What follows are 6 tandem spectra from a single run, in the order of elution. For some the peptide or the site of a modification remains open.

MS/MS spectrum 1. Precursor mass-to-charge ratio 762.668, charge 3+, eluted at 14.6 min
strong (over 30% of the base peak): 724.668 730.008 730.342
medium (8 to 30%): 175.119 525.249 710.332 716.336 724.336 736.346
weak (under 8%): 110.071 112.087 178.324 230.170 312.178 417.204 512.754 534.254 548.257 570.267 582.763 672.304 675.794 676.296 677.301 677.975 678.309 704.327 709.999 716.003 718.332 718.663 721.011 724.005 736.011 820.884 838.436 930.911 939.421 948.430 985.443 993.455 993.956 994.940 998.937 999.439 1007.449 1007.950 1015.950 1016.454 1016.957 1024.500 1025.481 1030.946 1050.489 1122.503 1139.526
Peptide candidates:
1) (+229.16)-GHREEGEEFS(+79.97)REYGHR as its M+2 isotope (very low)
2) (+229.16)-GHREEGEEFSREY(+79.97)GHR as its M+2 isotope (very low)
Measured neutral mass: 2284.982 Da (M+2 peak)
Fragment assignments (best match):
| m/z | ion |
|---|---|
| 110.071 | imm. H |
| 112.087 | imm. R-NH3 |
| 175.119 | y1+ |
| 230.170 | whole tag |
| 312.178 | y2+ |
| 512.754 | b7++ |
| 838.436 | b5+ |
| 1024.500 | b7+ |

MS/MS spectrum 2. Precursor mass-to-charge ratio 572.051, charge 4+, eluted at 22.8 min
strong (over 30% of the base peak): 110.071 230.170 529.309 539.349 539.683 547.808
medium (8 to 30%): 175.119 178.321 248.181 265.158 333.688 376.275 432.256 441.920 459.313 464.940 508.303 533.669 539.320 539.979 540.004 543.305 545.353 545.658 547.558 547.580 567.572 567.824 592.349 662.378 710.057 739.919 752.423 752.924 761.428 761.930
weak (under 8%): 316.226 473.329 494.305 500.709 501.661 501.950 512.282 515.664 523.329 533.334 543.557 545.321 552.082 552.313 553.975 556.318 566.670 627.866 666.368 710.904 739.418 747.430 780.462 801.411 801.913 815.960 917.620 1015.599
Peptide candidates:
1) (+229.16)-PIRPGQHPAAS(+79.97)PTHPGTVR (high)
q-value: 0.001
Measured neutral mass: 2284.175 Da
Fragment assignments:
| m/z | ion |
|---|---|
| 110.071 | imm. H |
| 175.119 | y1+ |
| 230.170 | whole tag |
| 265.158 | y5++ |
| 333.688 | y6++ |
| 432.256 | y4+ |
| 508.303 | b7++ |
| 512.282 | y5-NH3+ |
| 529.309 | y5+ |
| 547.558 | precursor-H3PO4++++ |
| 547.808 | precursor-H3PO4++++ M+1 |
| 592.349 | b9++ |
| 627.866 | b10++ |
| 662.378 | b11-H3PO4++ |
| 666.368 | y6+ |
| 710.904 | b12-H3PO4++ |
| 761.428 | b13-H3PO4++ |
| 761.930 | b13-H3PO4++ M+1 |
| 801.411 | b13-H2O++ |
| 801.913 | b13-H2O++ M+1 |
| 1015.599 | b7+ |

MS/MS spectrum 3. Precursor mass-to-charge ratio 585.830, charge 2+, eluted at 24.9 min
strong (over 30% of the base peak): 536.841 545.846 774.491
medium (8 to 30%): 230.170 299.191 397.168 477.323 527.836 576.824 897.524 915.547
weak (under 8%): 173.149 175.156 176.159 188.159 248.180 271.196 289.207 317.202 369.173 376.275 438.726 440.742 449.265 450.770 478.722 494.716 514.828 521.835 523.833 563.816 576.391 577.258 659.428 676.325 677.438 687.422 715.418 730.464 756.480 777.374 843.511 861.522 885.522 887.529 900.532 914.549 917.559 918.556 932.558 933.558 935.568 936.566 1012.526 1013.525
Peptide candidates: no reliable match
Measured neutral mass: 1169.645 Da

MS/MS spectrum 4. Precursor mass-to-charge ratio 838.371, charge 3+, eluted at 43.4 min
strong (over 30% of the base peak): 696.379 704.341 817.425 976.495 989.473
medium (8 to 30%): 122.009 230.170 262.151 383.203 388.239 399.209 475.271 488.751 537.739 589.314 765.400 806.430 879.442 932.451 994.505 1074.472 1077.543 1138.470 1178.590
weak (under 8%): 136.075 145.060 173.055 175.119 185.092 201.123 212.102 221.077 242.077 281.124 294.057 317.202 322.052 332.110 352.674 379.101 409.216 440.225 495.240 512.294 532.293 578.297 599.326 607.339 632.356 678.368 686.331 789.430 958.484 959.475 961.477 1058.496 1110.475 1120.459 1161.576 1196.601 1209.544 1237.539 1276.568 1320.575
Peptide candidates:
1) (+229.16)-SASGGDLNGC(+45.99)VTTPNS(+79.97)PSLHSR as its M+1 isotope (low)
2) (+229.16)-SASGGDLN(+0.98)GC(+45.99)VTT(+79.97)PNSPSLHSR (low)
Measured neutral mass: 2512.091 Da (M+1 peak)
Fragment assignments (best match):
| m/z | ion |
|---|---|
| 145.060 | int(SG) |
| 173.055 | int(GD) |
| 175.119 | y1+ |
| 185.092 | int(PS) |
| 201.123 | int(VT) |
| 212.102 | int(PN) |
| 230.170 | whole tag |
| 262.151 | y2+ |
| 317.202 | b1+ |
| 379.101 | int(PNS(+79.97)) |
| 383.203 | y7-H3PO4++ |
| 388.239 | b2+ |
| 399.209 | y3+ |
| 440.225 | y8-H3PO4++ |
| 475.271 | b3+ |
| 488.751 | y9-H3PO4++ |
| 512.294 | y4+ |
| 532.293 | b4+ |
| 537.739 | y9++ |
| 589.314 | b5+ |
| 599.326 | y5+ |
| 678.368 | y6-H2O+ |
| 686.331 | b6-H2O+ |
| 696.379 | y6+ |
| 704.341 | b6+ |
| 765.400 | y7-H3PO4+ |
| 789.430 | a7+ |
| 817.425 | b7+ |
| 879.442 | y8-H3PO4+ |
| 976.495 | y9-H3PO4+ |
| 1074.472 | y9+ |
| 1077.543 | y10-H3PO4+ |
| 1120.459 | b10-NH3+ |
| 1178.590 | y11-H3PO4+ |
| 1276.568 | y11+ |
| 1320.575 | b12-NH3+ |

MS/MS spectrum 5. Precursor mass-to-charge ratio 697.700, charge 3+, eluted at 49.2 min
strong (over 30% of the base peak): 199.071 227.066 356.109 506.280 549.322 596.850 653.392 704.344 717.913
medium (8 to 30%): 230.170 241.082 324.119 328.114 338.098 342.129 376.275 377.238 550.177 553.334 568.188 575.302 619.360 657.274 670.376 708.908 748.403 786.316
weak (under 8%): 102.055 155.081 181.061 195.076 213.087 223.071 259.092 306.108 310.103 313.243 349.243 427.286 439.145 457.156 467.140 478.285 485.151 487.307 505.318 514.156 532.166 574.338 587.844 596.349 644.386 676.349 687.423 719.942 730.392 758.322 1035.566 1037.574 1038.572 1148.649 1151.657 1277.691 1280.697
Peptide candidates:
1) (+229.16)-FEC(+47.98)EISK(+229.16)ENEK(+229.16) (high)
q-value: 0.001
Measured neutral mass: 2090.078 Da
Fragment assignments:
| m/z | ion |
|---|---|
| 102.055 | imm. E |
| 230.170 | whole tag |
| 349.243 | a1+ |
| 376.275 | y1+ |
| 377.238 | b1+ |
| 478.285 | a2+ |
| 487.307 | y2-H2O+ |
| 505.318 | y2+ |
| 506.280 | b2+ |
| 553.334 | y5++ |
| 574.338 | int(SK(+229.16)E) |
| 587.844 | y6-H2O++ |
| 596.850 | y6++ |
| 619.360 | y3+ |
| 644.386 | y7-H2O++ |
| 653.392 | y7++ |
| 657.274 | b3+ |
| 687.423 | int(EISK(+229.16)) |
| 708.908 | y8-H2O++ |
| 717.913 | y8++ |
| 730.392 | y4-H2O+ |
| 748.403 | y4+ |
| 758.322 | a4+ |
| 786.316 | b4+ |

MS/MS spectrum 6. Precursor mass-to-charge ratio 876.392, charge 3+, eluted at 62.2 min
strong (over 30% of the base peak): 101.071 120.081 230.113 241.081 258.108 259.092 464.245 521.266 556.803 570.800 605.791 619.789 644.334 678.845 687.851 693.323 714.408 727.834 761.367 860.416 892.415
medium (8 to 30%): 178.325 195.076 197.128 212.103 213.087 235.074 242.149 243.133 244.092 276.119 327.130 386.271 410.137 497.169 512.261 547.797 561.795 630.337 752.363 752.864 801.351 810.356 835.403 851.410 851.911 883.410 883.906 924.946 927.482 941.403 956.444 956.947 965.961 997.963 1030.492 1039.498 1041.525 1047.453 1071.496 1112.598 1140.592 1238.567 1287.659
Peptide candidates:
1) (+229.16)-RAGAEGSS(+79.97)NVFSM(+15.99)FDQTQIQE (low)
2) (+229.16)-RAGAEGS(+79.97)SNVFSM(+15.99)FDQTQIQE (low)
Measured neutral mass: 2626.154 Da
Fragment assignments (best match):
| m/z | ion |
|---|---|
| 101.071 | imm. Q |
| 120.081 | imm. F |
| 212.103 | int(QT-H2O) |
| 230.113 | int(QT) |
| 235.074 | int(SM(+15.99)) |
| 242.149 | int(QI) |
| 244.092 | int(DQ) |
| 258.108 | y2-H2O+ |
| 259.092 | y2-NH3+ |
| 276.119 | y2+ |
| 386.271 | b1+ |
| 410.137 | int(M(+15.99)FD) |
| 464.245 | b8-H3PO4++ |
| 497.169 | int(SM(+15.99)FD) |
| 521.266 | b9-H3PO4++ |
| 570.800 | b10-H3PO4++ |
| 619.789 | b10++ |
| 644.334 | b11-H3PO4++ |
| 687.851 | b12-H3PO4++ |
| 693.323 | b11++ |
| 714.408 | b5+ |
| 727.834 | b12-H2O++ |
| 761.367 | b13-H3PO4++ |
| 801.351 | b13-H2O++ |
| 810.356 | b13++ |
| 892.415 | b15-H3PO4++ |
| 927.482 | b8-H3PO4+ |
| 941.403 | b15++ |
| 956.444 | b16-H3PO4++ |
| 956.947 | b16-H3PO4++ M+1 |
| 1041.525 | b9-H3PO4+ |
| 1140.592 | b10-H3PO4+ |
| 1238.567 | b10+ |
| 1287.659 | b11-H3PO4+ |

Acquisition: The sample under study is from Mus musculus. Recorded for this sample: strain: C57BL/6J; material: quadriceps muscle; extract: TiO2 phosphopeptide enrichment (acetyl-lysine flow-through); sex: female; mixed groups: young, aged, aged + Corylin, pooled reference. The digesting enzyme was trypsin. Data acquired on Orbitrap Fusion Lumos.